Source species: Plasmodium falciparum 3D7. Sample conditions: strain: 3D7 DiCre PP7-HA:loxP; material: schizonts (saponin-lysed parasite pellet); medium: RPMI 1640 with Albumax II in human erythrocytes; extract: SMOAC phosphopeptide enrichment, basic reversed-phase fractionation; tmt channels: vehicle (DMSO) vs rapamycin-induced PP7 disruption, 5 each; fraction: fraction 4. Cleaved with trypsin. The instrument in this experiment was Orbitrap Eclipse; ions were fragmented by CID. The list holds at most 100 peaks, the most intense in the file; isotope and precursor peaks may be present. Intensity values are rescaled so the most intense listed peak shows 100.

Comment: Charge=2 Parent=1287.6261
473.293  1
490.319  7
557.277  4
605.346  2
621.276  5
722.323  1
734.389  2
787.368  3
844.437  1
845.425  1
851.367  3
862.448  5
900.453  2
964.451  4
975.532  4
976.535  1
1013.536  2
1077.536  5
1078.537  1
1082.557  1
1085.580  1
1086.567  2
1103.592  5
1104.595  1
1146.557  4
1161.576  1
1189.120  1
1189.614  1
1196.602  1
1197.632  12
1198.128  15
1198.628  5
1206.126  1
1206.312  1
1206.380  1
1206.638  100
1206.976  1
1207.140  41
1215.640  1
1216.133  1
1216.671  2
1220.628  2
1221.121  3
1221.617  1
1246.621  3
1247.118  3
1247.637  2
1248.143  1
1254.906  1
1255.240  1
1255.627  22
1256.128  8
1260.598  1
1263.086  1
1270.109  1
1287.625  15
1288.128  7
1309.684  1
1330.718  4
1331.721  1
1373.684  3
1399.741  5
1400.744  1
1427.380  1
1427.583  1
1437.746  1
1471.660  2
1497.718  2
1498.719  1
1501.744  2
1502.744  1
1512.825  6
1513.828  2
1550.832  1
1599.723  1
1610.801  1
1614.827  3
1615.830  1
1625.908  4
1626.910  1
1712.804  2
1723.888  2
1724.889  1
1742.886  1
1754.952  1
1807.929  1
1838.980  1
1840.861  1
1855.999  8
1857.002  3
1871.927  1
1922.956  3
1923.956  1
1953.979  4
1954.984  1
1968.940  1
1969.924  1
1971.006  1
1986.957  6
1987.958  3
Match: [TMT6plex]-M[Oxidation]EDTELLS[Phospho]NIQIQEDNK[TMT6plex]
Confidence in the match: very strong, 99%
Modified residues: a TMT 6/10/11-plex tag on the N-terminus, oxidation on M1, phosphorylation on S8 and a TMT 6/10/11-plex tag on K17
Formula: C99[13C]8H179N24[15N]2O42PS
Theoretical neutral mass: 2573.2338 Da
Precursor error: +1.5 ppm
Explained intensity: 47%
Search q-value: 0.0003
From protein: Coatomer subunit beta' (PF3D7_0905900, Q8I390)
Species: Plasmodium falciparum
Residues whose order the peaks leave open: M1-D3, N16-K17
Peaks accounted for: 490.319 -> y2; 605.346 -> y3; 734.389 -> y4; 862.448 -> y5; 975.532 -> y6; 1103.592 -> y7; 1216.671 -> y8; 1330.718 -> y9; 1497.718 -> y10; 1610.801 -> y11; 1723.888 -> y12; 1953.979 -> y14; 621.276 -> b3; 722.323 -> b4; 851.367 -> b5; 964.451 -> b6; 1077.536 -> b7; 1471.660 -> b10; 1599.723 -> b11; 1712.804 -> b12; 1840.861 -> b13; 473.293 -> y2-NH3; 844.437 -> y5-H2O; 845.425 -> y5-NH3; 1085.580 -> y7-H2O; 1086.567 -> y7-NH3; 1399.741 -> y10-H3PO4; 1512.825 -> y11-H3PO4; 1625.908 -> y12-H3PO4; 1754.952 -> y13-H3PO4; 1855.999 -> y14-H3PO4; 557.277 -> b3-CH4SO; 787.368 -> b5-CH4SO; 900.453 -> b6-CH4SO; 1013.536 -> b7-CH4SO; 1146.557 -> b8-H3PO4; 1260.598 -> b9-H3PO4; 1373.684 -> b10-H3PO4; 1501.744 -> b11-H3PO4; 1614.827 -> b12-H3PO4; 1742.886 -> b13-H3PO4; 1871.927 -> b14-H3PO4; 1986.957 -> b15-H3PO4; 1255.627 -> precursor-CH4SO++; 1287.625 -> precursor++; 976.535 -> y6 iso1; 1078.537 -> b7 iso1; 1104.595 -> y7 iso1; 1256.128 -> precursor-CH4SO++ iso1; 1288.128 -> precursor++ iso1; 1331.721 -> y9 iso1; 1400.744 -> y10-H3PO4 iso1; 1498.719 -> y10 iso1; 1502.744 -> b11-H3PO4 iso1; 1513.828 -> y11-H3PO4 iso1; 1615.830 -> b12-H3PO4 iso1; 1626.910 -> y12-H3PO4 iso1; 1724.889 -> y12 iso1; 1857.002 -> y14-H3PO4 iso1; 1954.984 -> y14 iso1; 1987.958 -> b15-H3PO4 iso1